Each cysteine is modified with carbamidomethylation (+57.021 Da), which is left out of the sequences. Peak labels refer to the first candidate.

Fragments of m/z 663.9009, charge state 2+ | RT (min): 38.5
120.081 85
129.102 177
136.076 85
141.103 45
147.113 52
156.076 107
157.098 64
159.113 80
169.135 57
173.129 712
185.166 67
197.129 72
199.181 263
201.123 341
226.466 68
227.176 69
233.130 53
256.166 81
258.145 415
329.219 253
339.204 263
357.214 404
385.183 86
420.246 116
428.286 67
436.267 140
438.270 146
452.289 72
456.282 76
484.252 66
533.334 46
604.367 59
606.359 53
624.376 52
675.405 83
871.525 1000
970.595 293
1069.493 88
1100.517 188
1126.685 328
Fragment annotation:
  147.113 y1 +K
  420.246 y4 +TAT
  533.334 y5 +I
  604.367 y6 +A
  675.405 y7 +A
  871.525 y9 +PV
  436.267 y9^2
  970.595 y10 +V
  1126.685 y12 +GV
  201.123 b2 +TV
  258.145 b3 +G
  357.214 b4 +V
  456.282 b5 +V
  129.102 y1-H2O
  339.204 b4-H2O
  438.270 b5-H2O
  173.129 a2
  329.219 a4
  428.286 a5
  157.098 int. VG
  169.135 int. VP-CO
  197.129 int. VP
  256.166 int. VGV
  452.289 int. PVAAI
Call: TVGVVPVAAITATK
Match confidence: very strong, 99%
Elemental formula: C60H107N15O18
Calculated monoisotopic mass: 1325.7919 Da
Precursor error: -3.5 ppm
Share of listed intensity explained: 79%
Backbone bonds with an ion: 9 of 13
Neutral mass: 1325.787 Da
Order taken from the database: T1-V2, P6-V7, T11-T13

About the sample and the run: Sample details: organism: Mycobacterium smegmatis; material: cell lysate immunoprecipitate; treatment: anti-FLAG pull-down; time: 12 h growth. Digested with trypsin. Setup: orbitrap, HCD.